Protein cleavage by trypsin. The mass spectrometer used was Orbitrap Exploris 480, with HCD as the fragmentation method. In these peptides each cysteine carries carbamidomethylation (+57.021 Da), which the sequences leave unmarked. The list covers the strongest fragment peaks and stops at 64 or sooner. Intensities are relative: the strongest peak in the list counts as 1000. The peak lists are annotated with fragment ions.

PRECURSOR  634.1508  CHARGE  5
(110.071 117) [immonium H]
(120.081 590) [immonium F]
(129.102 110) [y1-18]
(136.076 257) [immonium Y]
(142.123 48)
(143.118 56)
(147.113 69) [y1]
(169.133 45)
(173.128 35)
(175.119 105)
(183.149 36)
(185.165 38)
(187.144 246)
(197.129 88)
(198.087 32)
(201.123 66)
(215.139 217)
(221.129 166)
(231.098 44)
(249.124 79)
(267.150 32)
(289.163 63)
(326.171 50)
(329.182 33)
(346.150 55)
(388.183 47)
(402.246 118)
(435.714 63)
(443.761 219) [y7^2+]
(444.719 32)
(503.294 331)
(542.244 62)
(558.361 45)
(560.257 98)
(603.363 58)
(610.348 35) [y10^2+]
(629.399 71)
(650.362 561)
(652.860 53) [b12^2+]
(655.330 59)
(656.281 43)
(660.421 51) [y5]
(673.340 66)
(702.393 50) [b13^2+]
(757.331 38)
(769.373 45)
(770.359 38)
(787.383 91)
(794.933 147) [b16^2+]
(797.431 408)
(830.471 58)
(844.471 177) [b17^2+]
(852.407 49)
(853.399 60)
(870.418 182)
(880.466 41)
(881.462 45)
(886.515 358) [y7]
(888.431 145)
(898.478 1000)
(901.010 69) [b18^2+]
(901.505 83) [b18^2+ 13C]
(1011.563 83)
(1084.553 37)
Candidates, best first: {"AGHKVTIFEALHVAGGVLM(ox)YGIPEFRLPK": "very likely, 90%"}
Intensity explained: 30%
Cleavages seen: 9 of 28
Observed mass: 3165.718 Da
Stretches of unproven order: A1-H12, A14-G16, Y20-I22, P23-E24, F25-P28
Probable co-eluting peptide: LTETDLNTITFFTLNR (3+), giving y1 = 175.119 | b2 = 215.139 | y2 = 289.163 | y3 = 402.246 | y4 = 503.294 | b5 = 560.257 | y5 = 650.362 | b6 = 673.340 | b7 = 787.383 | y6 = 797.431 | b8 = 888.431 | y7 = 898.478 | y8 = 1011.563